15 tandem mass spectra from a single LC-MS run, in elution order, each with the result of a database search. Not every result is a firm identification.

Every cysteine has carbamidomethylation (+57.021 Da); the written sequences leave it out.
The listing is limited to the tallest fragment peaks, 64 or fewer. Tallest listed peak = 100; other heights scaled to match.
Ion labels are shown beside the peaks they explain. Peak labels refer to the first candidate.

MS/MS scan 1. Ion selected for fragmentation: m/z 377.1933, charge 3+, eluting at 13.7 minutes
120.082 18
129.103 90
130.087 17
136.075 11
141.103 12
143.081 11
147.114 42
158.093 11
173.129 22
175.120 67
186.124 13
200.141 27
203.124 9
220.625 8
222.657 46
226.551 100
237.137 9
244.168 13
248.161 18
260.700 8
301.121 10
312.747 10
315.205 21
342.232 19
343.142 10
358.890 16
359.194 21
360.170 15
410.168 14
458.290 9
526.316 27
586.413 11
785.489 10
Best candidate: no confident match
Neutral mass: 1128.558 Da

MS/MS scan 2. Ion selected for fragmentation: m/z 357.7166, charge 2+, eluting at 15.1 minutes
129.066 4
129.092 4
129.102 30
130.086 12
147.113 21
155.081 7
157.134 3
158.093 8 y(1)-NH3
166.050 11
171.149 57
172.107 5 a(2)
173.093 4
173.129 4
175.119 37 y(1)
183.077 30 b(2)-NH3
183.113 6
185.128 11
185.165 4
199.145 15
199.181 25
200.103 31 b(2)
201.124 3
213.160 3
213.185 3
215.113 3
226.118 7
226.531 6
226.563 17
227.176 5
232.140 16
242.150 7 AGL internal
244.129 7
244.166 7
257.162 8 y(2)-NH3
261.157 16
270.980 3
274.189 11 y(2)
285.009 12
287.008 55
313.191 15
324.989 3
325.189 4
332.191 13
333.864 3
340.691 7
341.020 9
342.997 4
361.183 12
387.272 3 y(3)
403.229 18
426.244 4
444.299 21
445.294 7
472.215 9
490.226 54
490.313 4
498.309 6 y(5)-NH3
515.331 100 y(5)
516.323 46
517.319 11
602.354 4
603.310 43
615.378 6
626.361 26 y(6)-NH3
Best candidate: AQAGLVR 80%
Neutral mass: 713.419 Da

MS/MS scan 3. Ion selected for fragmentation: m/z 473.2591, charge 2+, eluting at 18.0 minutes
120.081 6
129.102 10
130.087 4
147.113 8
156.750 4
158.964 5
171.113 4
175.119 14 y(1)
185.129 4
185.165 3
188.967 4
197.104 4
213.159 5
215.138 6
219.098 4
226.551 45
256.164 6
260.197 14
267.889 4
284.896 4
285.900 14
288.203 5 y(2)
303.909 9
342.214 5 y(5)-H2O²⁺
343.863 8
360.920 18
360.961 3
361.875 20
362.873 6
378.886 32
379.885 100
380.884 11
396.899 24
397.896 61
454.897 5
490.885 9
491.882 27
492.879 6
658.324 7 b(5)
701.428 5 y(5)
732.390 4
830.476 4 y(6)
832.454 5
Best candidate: DERKEIR 55% / GRLDSELR 10%
More than one sequence is compatible with the scan.
Neutral mass: 944.504 Da

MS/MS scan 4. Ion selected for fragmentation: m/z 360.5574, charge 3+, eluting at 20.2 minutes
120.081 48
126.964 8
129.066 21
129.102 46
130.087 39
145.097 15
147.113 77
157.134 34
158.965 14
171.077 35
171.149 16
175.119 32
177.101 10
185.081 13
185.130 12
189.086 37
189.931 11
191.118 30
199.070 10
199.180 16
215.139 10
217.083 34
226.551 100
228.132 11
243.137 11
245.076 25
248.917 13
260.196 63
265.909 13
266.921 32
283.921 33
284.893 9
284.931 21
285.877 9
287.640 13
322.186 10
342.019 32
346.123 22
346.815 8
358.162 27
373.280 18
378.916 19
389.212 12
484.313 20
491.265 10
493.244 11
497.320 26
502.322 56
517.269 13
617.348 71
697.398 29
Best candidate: unassigned
Neutral mass: 1078.650 Da

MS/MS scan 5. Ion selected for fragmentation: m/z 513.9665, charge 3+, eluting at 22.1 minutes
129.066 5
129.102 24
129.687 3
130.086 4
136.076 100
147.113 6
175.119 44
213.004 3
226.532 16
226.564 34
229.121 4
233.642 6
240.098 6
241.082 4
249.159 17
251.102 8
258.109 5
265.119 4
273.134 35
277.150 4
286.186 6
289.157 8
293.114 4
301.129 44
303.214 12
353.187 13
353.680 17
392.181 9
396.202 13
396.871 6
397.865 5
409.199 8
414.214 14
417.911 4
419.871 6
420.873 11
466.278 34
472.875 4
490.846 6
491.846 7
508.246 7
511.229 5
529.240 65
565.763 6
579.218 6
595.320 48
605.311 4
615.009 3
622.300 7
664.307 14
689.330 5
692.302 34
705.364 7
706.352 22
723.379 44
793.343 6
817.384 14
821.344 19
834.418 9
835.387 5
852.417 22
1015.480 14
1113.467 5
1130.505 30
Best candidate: unidentified
Neutral mass: 1538.878 Da

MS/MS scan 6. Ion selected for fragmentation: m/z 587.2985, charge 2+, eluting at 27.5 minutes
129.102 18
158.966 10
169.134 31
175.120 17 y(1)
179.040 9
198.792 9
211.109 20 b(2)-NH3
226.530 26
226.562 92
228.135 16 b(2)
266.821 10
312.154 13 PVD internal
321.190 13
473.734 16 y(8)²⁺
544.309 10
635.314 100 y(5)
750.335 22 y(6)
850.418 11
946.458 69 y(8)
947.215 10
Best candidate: VQPVDPEYAR 90%
Bonds covered: 4 of 9 | Neutral mass: 1172.582 Da

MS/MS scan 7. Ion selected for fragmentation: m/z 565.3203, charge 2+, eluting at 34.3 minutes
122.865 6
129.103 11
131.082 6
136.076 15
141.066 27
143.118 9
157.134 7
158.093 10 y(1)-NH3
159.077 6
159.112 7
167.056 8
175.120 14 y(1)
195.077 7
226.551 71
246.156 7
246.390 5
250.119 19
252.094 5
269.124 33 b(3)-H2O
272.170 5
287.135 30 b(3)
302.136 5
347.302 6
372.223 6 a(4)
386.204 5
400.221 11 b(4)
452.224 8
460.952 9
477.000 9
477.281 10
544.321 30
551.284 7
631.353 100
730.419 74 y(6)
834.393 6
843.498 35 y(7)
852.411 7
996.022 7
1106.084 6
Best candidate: NTAIEKALNR 55%
Neutral mass: 1128.626 Da

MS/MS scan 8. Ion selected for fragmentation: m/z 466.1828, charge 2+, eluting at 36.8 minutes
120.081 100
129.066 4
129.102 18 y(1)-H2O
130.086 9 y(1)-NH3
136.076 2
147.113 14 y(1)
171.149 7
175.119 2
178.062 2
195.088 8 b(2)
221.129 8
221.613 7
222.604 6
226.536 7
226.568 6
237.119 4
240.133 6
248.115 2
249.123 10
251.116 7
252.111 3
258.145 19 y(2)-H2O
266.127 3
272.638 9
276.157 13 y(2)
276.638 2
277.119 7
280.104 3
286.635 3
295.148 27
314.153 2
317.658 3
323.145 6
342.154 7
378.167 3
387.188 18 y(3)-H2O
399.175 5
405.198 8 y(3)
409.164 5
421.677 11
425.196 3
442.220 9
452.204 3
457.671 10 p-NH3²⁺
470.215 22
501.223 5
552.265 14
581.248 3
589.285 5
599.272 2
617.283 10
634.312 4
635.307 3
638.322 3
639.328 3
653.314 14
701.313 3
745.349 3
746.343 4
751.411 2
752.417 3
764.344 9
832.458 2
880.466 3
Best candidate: GHDGCEEK 55%
Neutral mass: 930.351 Da
Probably co-isolated: FGHGAFQTFEEK, charge 3, m/z 466.55; its peaks: 342.154 = b(3); 399.175 = b(4); 470.215 = b(5); 552.265 = y(4); 617.283 = b(6); 653.314 = y(5)

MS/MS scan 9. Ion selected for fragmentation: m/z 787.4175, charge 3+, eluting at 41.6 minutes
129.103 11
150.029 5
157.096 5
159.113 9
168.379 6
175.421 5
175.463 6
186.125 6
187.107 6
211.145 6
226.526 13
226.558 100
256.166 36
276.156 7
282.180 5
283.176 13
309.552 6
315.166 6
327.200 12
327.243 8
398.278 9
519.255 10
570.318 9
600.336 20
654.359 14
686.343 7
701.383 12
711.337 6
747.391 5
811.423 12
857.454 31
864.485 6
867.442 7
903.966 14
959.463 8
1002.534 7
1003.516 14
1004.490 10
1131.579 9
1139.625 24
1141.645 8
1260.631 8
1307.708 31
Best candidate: not identified
Neutral mass: 2359.231 Da

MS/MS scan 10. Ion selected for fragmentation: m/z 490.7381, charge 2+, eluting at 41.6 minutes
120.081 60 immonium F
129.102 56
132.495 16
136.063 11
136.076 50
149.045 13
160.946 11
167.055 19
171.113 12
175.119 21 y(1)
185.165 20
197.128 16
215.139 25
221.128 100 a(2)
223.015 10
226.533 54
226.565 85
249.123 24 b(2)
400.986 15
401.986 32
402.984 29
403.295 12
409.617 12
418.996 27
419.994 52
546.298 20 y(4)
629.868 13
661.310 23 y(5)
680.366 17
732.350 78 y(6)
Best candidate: TFADELER 80%
Neutral mass: 979.462 Da

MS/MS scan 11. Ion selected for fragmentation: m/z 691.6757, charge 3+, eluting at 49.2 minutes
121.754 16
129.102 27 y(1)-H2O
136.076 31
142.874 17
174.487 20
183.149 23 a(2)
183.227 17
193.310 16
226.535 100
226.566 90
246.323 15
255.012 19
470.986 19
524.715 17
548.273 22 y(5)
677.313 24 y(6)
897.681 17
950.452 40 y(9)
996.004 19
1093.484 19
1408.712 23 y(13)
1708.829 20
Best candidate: LPTESHPFTISSVEGQDTK 60%
Neutral mass: 2072.005 Da

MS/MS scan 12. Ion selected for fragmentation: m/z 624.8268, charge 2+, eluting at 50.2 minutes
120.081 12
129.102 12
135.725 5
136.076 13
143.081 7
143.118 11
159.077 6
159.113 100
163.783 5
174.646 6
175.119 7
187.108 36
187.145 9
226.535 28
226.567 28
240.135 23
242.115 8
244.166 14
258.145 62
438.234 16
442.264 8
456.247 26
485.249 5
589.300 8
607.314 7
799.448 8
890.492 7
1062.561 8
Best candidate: no peptide assigned
Neutral mass: 1247.639 Da

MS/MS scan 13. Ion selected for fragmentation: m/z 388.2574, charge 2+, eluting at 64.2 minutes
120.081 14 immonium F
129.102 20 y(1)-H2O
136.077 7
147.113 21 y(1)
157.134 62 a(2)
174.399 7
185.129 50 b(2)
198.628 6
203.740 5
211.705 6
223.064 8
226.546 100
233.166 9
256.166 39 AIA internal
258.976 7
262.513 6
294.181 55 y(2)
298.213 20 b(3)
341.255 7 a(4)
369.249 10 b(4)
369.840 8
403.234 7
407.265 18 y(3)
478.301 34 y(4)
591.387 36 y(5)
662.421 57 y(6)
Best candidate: IAIALFK 95%
Bonds covered: 6 of 6 | From protein: Cobalamin-independent methionine synthase MetE C-terminal/archaeal domain-containing protein (FOMPIDRAFT_1024052, S8FE31) | Neutral mass: 774.500 Da

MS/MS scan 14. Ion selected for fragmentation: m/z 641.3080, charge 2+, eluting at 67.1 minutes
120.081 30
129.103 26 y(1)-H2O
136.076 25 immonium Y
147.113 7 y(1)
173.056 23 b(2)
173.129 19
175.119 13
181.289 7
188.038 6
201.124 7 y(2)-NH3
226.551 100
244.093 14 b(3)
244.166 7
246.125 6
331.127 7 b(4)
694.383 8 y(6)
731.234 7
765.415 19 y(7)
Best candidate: DGASWAALEYAK 95%
Bonds covered: 6 of 11 | From protein: Acyltransferase (FOMPIDRAFT_146865, S8DL32) | Neutral mass: 1280.601 Da

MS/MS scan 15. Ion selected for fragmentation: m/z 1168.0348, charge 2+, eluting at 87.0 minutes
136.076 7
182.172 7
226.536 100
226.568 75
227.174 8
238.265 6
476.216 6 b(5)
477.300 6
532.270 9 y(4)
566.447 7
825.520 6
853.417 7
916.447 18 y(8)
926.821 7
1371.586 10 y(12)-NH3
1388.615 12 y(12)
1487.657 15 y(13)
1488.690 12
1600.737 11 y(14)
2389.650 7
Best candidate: GAEFAMQLVNNEDGPMVDIER 90%
Bonds covered: 6 of 20 | From protein: Clathrin heavy chain (FOMPIDRAFT_98027, S8FRR9) | Neutral mass: 2334.055 Da

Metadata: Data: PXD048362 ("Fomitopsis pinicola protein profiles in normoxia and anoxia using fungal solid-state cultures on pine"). Sample: Fomitopsis pinicola. Cleaved with trypsin. Data were collected on Orbitrap Exploris 480.